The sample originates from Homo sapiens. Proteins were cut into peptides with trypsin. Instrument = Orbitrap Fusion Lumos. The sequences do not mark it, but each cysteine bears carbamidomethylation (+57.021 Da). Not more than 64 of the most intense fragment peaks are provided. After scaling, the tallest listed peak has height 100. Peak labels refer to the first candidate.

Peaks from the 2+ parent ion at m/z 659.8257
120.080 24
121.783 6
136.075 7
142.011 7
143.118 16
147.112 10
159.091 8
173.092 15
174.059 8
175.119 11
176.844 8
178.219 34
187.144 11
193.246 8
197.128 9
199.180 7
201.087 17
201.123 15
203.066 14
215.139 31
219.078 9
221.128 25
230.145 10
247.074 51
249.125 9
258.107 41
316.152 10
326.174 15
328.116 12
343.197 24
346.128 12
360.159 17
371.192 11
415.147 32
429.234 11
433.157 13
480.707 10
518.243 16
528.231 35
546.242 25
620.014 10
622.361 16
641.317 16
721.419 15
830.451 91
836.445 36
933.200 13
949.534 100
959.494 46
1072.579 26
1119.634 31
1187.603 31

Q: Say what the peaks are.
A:
Imm-W 159.091
y1 175.119
a2 219.078
b2 247.074
b3 360.159
y7 830.451
y8 959.494
y9 1072.579
y10 1187.603

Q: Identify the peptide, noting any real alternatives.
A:
* MDLEGGWELLR, probability 99%
Looks chimeric with: AEGILDVFQTVK, 2+, precursor 660.36. Ions: y1 147.112, b2 201.087, b3 258.107, b4 371.192, y6 721.419, y7 836.445, y8 949.534, y10 1119.634